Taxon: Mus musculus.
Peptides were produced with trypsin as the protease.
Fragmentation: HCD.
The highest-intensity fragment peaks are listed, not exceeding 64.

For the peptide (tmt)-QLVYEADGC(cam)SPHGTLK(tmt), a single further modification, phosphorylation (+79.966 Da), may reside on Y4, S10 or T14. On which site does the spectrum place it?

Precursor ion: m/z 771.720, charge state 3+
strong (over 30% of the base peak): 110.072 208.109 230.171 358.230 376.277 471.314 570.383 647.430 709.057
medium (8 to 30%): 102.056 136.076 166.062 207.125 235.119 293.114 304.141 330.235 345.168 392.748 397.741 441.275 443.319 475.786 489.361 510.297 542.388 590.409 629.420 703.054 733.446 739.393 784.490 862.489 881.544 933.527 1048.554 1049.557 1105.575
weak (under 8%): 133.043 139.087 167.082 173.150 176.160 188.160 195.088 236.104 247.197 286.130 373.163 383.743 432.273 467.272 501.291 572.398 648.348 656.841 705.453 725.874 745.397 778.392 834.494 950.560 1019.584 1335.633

The modification is on S10: (tmt)-QLVYEADGC(cam)S(ph)PHGTLK(tmt). The evidence from y3+ at 590.409, y4+ at 647.430 and y5+ at 784.490 fits S10 and not T14. Ion(s) b4+ at 733.446, b5+ at 862.489 and b7+ at 1048.554: match for S10, no match for Y4.

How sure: 0.99
What each peak is:
m/z 102.056: immonium E
m/z 110.072: immonium H
m/z 133.043: immonium C(cam)
m/z 136.076: immonium Y
m/z 195.088: internal-HG
m/z 207.125: internal-PH-CO
m/z 230.171: whole tag
m/z 235.119: internal-PH
m/z 293.114: internal-YE
m/z 330.235: a1+
m/z 358.230: b1+
m/z 376.277: y1+
m/z 383.743: y5-H2O++
m/z 392.748: y5++
m/z 432.273: y6-H2O++
m/z 441.275: y6++
m/z 443.319: a2+
m/z 471.314: b2+
m/z 475.786: y7-H3PO4++
m/z 489.361: y2+
m/z 542.388: a3+
m/z 570.383: b3+
m/z 572.398: y3-H2O+
m/z 590.409: y3+
m/z 629.420: y4-H2O+
m/z 647.430: y4+
m/z 705.453: a4+
m/z 733.446: b4+
m/z 784.490: y5+
m/z 834.494: a5+
m/z 862.489: b5+
m/z 881.544: y6+
m/z 933.527: b6+
m/z 950.560: y7-H3PO4+
m/z 1048.554: b7+
m/z 1049.557: b7+ 13C
m/z 1105.575: b8+